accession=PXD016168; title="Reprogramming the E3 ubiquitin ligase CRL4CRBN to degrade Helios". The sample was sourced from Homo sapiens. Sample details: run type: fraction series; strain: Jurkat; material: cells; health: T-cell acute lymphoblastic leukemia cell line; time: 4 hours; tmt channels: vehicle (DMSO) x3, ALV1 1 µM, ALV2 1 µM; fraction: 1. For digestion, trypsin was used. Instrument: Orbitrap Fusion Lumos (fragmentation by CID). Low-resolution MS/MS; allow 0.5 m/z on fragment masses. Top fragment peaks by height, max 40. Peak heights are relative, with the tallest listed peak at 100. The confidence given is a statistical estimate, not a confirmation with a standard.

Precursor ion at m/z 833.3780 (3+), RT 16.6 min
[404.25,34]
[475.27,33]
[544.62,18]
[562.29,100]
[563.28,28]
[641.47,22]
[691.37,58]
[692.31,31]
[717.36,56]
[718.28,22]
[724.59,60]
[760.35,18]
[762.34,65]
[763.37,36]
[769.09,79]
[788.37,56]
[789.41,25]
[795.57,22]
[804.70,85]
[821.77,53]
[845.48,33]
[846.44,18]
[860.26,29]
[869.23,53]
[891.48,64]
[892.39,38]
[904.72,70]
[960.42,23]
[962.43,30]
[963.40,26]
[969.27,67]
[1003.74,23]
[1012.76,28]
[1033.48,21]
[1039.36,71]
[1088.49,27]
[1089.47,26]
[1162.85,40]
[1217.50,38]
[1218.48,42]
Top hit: [TMT6plex]-SEAAEAGN[Deamidated]GAETM[Oxidation]AAEAESAQTR
Confidence in the match: 0.90
Formula: C95[13C]4H161N28[15N]O44S | Theoretical neutral mass: 2497.1077 Da | Intensity explained: 76% | Bonds covered: 15 of 22 | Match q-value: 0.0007 | Organism: Homo sapiens | Order not fixed by the main ion series: S1-E5, G9-A10, T12-M13, Q21-T22
Fragment ions: 404.25 y(3) | 475.27 y(4) | 562.29 y(5) | 563.28 y(5) isotope | 641.47 y(12)++ | 691.37 y(6) | 692.31 y(6) isotope | 717.36 b(5) | 718.28 b(5) isotope | 762.34 y(7) | 763.37 y(7) isotope | 769.09 b(14)++ | 788.37 b(6) | 789.41 b(6) isotope | 795.57 b(15)-H2O++ | 804.70 b(15)++ | 845.48 b(7) | 846.44 b(7) isotope | 869.23 b(16)++ | 891.48 y(8) or y(18)++ | 904.72 b(17)++ | 960.42 b(8) | 962.43 y(9) | 969.27 b(18)++ | 1012.76 b(19)++ | 1033.48 y(10) | 1088.49 b(10) | 1162.85 b(22)++ | 1217.50 b(11)